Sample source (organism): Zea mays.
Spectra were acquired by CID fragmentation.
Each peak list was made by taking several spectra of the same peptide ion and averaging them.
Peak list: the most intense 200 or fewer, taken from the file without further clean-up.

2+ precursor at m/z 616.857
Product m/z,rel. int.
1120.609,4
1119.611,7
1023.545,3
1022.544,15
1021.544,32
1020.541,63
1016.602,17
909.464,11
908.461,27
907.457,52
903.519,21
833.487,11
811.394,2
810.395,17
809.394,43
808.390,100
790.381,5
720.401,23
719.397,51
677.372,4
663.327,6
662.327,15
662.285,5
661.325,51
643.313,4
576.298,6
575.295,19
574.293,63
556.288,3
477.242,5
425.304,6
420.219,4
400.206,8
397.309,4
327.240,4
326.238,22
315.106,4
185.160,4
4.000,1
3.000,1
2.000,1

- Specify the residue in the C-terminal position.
  Lysine, symbol K.

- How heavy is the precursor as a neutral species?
  Take the m/z, subtract 1.00728, multiply what remains by 2, and you get 1231.699 Da.

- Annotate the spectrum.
    420.219 y3
  477.242 y4
  574.293 y5
  661.325 y6
  808.390 y7
  907.457 y8
  1020.541 y9
  1119.611 y10
  326.238 b3
  425.304 b4
  643.313 y6-H2O
  790.381 y7-H2O
  185.160 a2
  397.309 a4
  315.106 PGC(cam) internal
  327.240 b3 isotope
  575.295 y5 isotope
  576.298 y5 2nd isotope
  662.327 y6 isotope
  663.327 y6 2nd isotope
  809.394 y7 isotope
  810.395 y7 2nd isotope
  811.394 y7 3rd isotope
  908.461 y8 isotope
  909.464 y8 2nd isotope
  1021.544 y9 isotope
  1022.544 y9 2nd isotope
  1023.545 y9 3rd isotope
  1120.609 y10 isotope

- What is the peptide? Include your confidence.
  IVLVFSPGC(cam)LK
Confidence: very high
Lower-ranked matches: none in contention